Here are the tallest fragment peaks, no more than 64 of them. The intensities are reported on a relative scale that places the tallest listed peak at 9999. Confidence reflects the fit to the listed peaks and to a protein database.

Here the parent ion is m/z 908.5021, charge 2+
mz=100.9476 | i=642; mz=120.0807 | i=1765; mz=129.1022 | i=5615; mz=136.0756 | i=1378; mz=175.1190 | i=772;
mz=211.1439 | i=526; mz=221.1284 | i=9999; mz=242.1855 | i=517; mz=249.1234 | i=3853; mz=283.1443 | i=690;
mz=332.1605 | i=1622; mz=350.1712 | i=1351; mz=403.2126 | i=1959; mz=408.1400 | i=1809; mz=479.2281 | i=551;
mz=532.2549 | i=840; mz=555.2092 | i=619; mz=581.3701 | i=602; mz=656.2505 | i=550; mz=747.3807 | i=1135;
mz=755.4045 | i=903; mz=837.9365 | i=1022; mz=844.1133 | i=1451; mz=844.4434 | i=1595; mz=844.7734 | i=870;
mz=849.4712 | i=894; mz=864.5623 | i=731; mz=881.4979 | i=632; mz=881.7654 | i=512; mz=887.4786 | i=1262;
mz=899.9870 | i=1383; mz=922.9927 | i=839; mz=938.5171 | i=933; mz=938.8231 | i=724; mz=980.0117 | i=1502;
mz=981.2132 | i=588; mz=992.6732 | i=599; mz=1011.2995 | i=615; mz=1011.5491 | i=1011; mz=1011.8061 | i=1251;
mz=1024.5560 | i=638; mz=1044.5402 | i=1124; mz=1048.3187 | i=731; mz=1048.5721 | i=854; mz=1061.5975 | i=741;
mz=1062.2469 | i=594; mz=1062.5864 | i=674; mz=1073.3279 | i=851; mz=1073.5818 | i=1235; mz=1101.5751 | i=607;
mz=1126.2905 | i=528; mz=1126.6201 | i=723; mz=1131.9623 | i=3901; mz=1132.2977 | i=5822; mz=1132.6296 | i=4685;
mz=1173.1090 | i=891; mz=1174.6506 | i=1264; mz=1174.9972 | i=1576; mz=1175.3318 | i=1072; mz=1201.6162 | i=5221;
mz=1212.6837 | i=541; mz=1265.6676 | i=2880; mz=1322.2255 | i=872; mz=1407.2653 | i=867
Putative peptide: RQLLEDVLPFWFPR
Match confidence: about even
Neutral mass: 1814.990 Da
Annotated peaks:
imm F: 120.08
prec-NH3^2: 899.99
b6: 755.40
y1: 175.12
y8: 1061.60

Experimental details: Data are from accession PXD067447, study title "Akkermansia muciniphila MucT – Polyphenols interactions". Species sampled: Akkermansia muciniphila ATCC BAA-835. The protease used was trypsin. Data were collected with HCD fragmentation on Orbitrap Exploris 480.